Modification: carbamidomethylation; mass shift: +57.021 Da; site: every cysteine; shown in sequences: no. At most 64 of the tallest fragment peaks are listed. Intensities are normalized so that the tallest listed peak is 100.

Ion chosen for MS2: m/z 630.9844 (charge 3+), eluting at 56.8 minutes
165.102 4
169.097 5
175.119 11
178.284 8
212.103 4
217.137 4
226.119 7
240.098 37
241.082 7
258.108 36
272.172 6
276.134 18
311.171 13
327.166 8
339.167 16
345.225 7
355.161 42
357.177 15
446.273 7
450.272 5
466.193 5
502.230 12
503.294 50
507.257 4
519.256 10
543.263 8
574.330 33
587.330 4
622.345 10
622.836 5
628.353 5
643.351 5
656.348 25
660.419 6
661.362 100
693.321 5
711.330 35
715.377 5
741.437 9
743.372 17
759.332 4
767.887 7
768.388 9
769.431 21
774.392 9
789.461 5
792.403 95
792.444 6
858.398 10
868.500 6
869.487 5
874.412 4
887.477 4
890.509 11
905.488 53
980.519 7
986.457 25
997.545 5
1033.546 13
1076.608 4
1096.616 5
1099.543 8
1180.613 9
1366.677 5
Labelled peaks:
175.119  y1 +R
345.225  y3 +GI
446.273  y4 +T
503.294  y5 +G
574.330  y6 +A
661.362  y7 +S
792.403  y8 +M
905.488  y9 +I
1033.546  y10 +Q
1180.613  y11 +F
1366.677  y13 +GE
767.887  y15 2+ +PA
258.108  b2 +EQ
357.177  b3 +V
711.330  b7
858.398  b8 +F
986.457  b9 +Q
1099.543  b10 +I
643.351  y7-H2O
774.392  y8-H2O
887.477  y9-H2O
240.098  b2-H2O
241.082  b2-NH3
339.167  b3-H2O
507.257  b5-H2O
693.321  b7-H2O
169.097  internal PA
226.119  internal PAG
276.134  internal FQ
355.161  internal PAGE
502.230  internal PAGEF
768.388  y15 2+ iso1
Proposed sequence: EQVPAGEFQIMSAGTGIR [0.99]
Modified residues: none
Formula: C81H131N23O27S
Calculated mass: 1889.9305 Da
Bond coverage: 13 of 17
Protein match: Quercetin 2,3-dioxygenase (yhhW, P58116)
Residues: 83-100
Species: Escherichia coli
Order not fixed by the main ion series: E1-Q2, P4-A5, G6-E7, G16-I17

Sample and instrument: Species of origin: Escherichia coli. The study develops and validates false-discovery-rate estimation for protein-protein interactions identified by crosslinking mass spectrometry in E. coli. In this dataset, complexes affinity-purified from E. coli K12 strains with endogenously SPA-tagged RpoB, NusG or YacL were crosslinked with the photoactivatable crosslinker sulfo-SDA. Crosslinked peptides were separated by size exclusion and acquired per fraction in duplicate injections to map the binding site of YacL on RNA polymerase. Digested with trypsin. Analysis was carried out on Orbitrap Fusion Lumos.